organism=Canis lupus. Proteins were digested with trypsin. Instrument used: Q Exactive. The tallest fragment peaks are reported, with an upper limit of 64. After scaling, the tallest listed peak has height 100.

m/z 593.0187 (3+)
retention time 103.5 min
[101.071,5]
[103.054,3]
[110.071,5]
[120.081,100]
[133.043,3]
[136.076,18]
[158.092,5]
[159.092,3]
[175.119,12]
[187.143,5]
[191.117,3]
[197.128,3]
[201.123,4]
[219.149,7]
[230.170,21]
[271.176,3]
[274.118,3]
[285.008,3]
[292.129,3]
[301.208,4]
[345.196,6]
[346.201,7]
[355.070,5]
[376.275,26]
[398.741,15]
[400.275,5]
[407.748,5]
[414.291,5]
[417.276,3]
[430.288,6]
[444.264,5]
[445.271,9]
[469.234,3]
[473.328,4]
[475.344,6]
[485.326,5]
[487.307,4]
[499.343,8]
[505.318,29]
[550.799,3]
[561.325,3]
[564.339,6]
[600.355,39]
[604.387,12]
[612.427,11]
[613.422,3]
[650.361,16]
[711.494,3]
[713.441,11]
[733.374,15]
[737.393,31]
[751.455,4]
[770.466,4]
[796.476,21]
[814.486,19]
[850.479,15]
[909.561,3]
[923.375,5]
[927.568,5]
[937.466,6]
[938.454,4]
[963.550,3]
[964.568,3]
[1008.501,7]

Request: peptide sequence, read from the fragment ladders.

With a charge of 3+, the precursor at m/z 593.0187 amounts to 1776.034 Da as a neutral molecule.

y fragments, read from the C-terminus, starting with one water and one proton (19.018):
y1 175.119: +156.101 = R
y ion 650.361: +475.242 = residues not identified by this step
y ion 737.393: +87.032 = S
y ion 850.479: +113.086 = L/I
The last y ion falls 926.56 short of MH+, which corresponds to residues not identified by this step

b series read N-terminus first; origin at a proton (1.007):
b1 301.208: +300.201 = A with the terminal +229.16
b2 414.291: +113.083 = L/I
b3 485.326: +71.035 = A
b4 600.355: +115.029 = D
b5 713.441: +113.086 = L/I
b6 814.486: +101.045 = T
b7 927.568: +113.082 = L/I

That gives [TMT6plex]-ALADLTLLS[475.242 Da]R; these steps do not settle the rest. I and L are not distinguished.

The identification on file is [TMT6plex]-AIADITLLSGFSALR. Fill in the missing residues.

GFSAL accounts for the 475.242 gap (calc. 475.243).
Whole peptide: calculated 1776.035 Da, measured 1776.034.

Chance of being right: 0.99
Assigned peaks: 120.08 [immonium F]; 600.36 [b4]; 737.39 [y7]; 230.17 [intact tag]; 796.48 [b6-H2O]; 814.49 [b6]; 650.36 [y6]; 850.48 [y8]; 175.12 [y1]; 713.44 [b5]; 485.33 [b3]; 414.29 [b2]; 927.57 [b7]; 158.09 [y1-NH3]; 301.21 [b1]; 201.12 [LS internal]; 274.12 [SGF-H2O internal]; 271.18 [y2-NH3]; 909.56 [b7-H2O]; 292.13 [SGF internal]